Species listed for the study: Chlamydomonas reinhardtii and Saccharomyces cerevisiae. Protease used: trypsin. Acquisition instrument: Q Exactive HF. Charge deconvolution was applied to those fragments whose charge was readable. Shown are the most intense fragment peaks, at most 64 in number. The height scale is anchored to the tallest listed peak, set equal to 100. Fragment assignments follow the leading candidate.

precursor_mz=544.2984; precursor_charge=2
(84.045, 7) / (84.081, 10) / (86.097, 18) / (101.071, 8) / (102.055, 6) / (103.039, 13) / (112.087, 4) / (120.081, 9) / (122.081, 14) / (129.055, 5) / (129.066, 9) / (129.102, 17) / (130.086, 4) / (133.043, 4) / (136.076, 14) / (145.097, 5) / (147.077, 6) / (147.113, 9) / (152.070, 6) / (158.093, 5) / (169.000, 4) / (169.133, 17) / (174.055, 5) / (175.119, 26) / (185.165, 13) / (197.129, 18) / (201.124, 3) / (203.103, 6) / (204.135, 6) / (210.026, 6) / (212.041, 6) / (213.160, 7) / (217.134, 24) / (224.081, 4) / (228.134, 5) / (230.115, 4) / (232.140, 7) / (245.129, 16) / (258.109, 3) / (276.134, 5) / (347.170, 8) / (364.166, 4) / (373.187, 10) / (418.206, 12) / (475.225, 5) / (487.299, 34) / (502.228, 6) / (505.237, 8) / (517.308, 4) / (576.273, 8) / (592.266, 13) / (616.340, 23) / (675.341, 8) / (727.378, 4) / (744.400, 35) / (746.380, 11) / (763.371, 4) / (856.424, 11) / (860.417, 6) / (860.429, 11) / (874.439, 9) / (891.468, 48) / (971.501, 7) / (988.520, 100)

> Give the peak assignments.
immonium E-H2O (84.045) | immonium K-NH3 (84.081) | immonium Q (101.071) | immonium E (102.055) | immonium R-NH3 (112.087) | immonium F (120.081) | y1-H2O (129.102) | y1-NH3 (130.086) | y1 (147.113) | a2 (169.133) | b2 (197.129) | internal-PF-CO (217.134) | internal-QE-CO (230.115) | internal-PF (245.129) | internal-QE (258.109) | internal-FQ (276.134) | internal-PFQ (373.187) | y4 (487.299) | internal-PFQE (502.228) | y5 (616.340) | y6-NH3 (727.378) | y6 (744.400) | y7-NH3 (874.439) | y7 (891.468) | y8-NH3 (971.501) | y8 (988.520)

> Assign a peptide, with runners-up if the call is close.
#1 VPFQEPSRK, probability 99%

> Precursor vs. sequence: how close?
Expected m/z 544.2984; deviation 0.0 ppm.

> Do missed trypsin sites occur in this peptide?
1 left uncut: after R8.